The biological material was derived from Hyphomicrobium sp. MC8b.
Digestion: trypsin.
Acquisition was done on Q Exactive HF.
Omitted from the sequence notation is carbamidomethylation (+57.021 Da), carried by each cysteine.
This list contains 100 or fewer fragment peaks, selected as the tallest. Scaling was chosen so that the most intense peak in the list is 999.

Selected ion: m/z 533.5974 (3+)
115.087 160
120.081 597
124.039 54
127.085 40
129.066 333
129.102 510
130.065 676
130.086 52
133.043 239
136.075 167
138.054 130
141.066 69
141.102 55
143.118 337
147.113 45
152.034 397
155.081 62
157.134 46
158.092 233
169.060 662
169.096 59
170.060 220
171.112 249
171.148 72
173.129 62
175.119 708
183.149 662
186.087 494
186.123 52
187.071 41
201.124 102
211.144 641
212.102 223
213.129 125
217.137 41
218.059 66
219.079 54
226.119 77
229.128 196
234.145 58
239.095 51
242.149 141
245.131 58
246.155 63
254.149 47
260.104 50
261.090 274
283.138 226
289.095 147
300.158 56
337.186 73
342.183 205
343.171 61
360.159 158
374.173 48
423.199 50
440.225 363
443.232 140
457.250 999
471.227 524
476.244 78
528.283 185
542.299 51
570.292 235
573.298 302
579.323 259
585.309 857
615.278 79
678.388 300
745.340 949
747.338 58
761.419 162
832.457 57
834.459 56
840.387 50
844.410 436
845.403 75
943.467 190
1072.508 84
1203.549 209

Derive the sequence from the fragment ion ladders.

Neutral precursor mass: 1597.770 Da, from m/z 533.5974 at charge 3+.

y ions in order from the C-terminus, measured from water plus a proton (19.018):
y1 175.119: +156.101 = R
y2 246.155: +71.036 = A
y4 457.250: +211.095 = a gap, perhaps N + P
y5 528.283: +71.033 = A
y6 585.309: +57.026 = G
y7 745.340: +160.031 = C(+57.02)
y8 844.410: +99.070 = V
y9 943.467: +99.057 = V
y10 1072.508: +129.041 = E
y11 1203.549: +131.041 = M
Last y -> MH+ (whole peptide): 395.23 = unidentified residues

b ladder as read from the N-terminus, with a proton (1.007) as the base:
b2 186.087: +185.080 = a gap, perhaps A + N, or G + Q
b3 283.138: +97.051 = P

b 283.138 plus y 1203.549 differs from the neutral mass plus two protons by 113.10 = L/I

What the steps support is <185.080>PLMEVVCGA<211.095>AR; they leave the rest open. I and L are not distinguished.

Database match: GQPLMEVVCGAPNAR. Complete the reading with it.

185.080 Da is GQ, whose residues add up to 185.080.
211.095 Da is PN, whose residues add up to 211.096.
The whole peptide comes to 1597.770 Da, against 1597.770 measured.

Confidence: firm
Annotation:
ion	m/z
imm. C(cam)	133.043
a(2)+	158.092
b(2)-NH3+	169.060
y(1)+	175.119
b(2)+	186.087
internal GAP	226.119
y(4)++	229.128
y(2)+	246.155
b(3)+	283.138
internal CGA	289.095
internal PLM	342.183
y(3)-NH3+	343.171
internal MEV	360.159
internal LME	374.173
y(4)-NH3+	440.225
y(4)+	457.250
internal PLME	471.227
y(5)+	528.283
internal PLMEV	570.292
y(6)+	585.309
y(7)+	745.340
y(8)+	844.410
y(9)+	943.467
y(10)+	1072.508
y(11)+	1203.549